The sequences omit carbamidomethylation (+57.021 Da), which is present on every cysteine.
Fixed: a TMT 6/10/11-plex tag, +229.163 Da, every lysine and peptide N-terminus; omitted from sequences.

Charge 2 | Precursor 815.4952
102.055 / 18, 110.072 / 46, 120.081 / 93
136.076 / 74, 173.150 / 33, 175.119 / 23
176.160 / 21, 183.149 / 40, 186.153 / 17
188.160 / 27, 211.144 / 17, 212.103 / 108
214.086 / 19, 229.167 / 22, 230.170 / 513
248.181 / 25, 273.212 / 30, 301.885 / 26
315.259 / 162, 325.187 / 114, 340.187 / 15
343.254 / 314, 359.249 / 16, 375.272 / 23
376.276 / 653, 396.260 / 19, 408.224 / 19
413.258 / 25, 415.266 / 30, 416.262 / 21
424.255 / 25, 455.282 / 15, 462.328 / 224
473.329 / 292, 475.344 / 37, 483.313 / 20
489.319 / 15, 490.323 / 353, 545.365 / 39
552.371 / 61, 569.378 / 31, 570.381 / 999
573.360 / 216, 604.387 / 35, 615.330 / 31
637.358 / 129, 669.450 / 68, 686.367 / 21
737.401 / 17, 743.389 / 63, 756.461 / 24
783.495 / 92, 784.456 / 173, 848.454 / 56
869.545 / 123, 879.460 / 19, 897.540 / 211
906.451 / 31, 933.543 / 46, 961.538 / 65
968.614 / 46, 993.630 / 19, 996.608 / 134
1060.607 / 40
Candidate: LFM(+15.99)PNLVPPK
Certainty: 0.99
Modifications: oxidation on M3
Elemental formula: C72[13C]8H130N14[15N]2O17S
Calculated monoisotopic mass: 1628.9730 Da
Mass error: +1.8 ppm
Intensity explained: 82%
Bonds covered: 8 of 9
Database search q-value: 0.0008
Protein match: Troponin T, cardiac muscle (Tnnt2, P50752)
Protein's organism: Mus musculus
Matched peaks:
m/z 376.276: y1 +K
m/z 473.329: y2 +P
m/z 570.381: y3 +P
m/z 669.450: y4 +V
m/z 993.630: y7 +PNL
m/z 343.254: b1 +L
m/z 490.323: b2 +F
m/z 637.358: b3 +M(+15.99)
m/z 848.454: b5 +PN
m/z 961.538: b6 +L
m/z 1060.607: b7 +V
m/z 359.249: y1-NH3
m/z 552.371: y3-H2O
m/z 573.360: b3-CH4SO
m/z 784.456: b5-CH4SO
m/z 897.540: b6-CH4SO
m/z 996.608: b7-CH4SO
m/z 315.259: a1
m/z 462.328: a2
m/z 933.543: a6
m/z 783.495: precursor-CH4SO(2+)
m/z 212.103: int(PN)
m/z 325.187: int(PNL)
m/z 424.255: int(PNLV)
m/z 120.081: imm F
m/z 230.170: cleaved tag
Likely interfering peptide: AANEAGYFNEEMAPIEVK (3+), giving y2 475.344, y3 604.387, b4 615.330, b5 686.367, b6 743.389, b7 906.451

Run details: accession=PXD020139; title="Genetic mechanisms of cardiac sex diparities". The biological material was derived from Mus musculus. Sample details: material: heart; mixed conditions: sexes and strains or genotypes in one TMT set; fraction: 3. Enzyme: trypsin. Which instrument and fragmentation? Q Exactive HF and HCD.